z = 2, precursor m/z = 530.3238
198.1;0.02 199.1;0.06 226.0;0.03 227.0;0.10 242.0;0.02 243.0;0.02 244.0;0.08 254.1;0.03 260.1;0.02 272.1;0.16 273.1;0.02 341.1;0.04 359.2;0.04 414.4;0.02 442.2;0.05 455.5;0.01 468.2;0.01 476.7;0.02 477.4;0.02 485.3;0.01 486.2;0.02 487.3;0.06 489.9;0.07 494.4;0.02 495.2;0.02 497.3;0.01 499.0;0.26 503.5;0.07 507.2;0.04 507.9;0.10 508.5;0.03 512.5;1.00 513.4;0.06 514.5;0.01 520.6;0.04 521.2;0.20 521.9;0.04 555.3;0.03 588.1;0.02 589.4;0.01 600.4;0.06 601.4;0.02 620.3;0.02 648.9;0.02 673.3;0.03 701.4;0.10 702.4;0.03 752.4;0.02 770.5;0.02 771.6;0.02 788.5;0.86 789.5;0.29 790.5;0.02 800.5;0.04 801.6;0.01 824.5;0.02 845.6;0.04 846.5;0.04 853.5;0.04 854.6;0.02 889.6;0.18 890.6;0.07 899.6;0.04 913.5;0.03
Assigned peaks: y4 (487.3) | y5 (600.4) | y7 (788.5) | y8 (889.6) | b2 (272.1) | b7 (800.5) | b8 (913.5) | b2-H2O (254.1) | b4-H2O (442.2) | b5-H2O (555.3) | y6 or b6 (701.4) | p-H2O(2+) (521.2) | y5 M+1 (601.4) | y7 M+1 (789.5) | b7 M+1 (801.6) | y8 M+1 (890.6)
Possible identities:
  [Carbamidomethyl]-ITSTLQVLK | favoured

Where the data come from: The sample was sourced from Mus musculus. Conditions of this sample: strain: Neuro2A; material: cells; extract: anti-FLAG immunoprecipitate, SDS-PAGE separated. Proteins were proteolysed with trypsin. Instrument of acquisition: LTQ Orbitrap. Fragment tolerance: 0.5 m/z.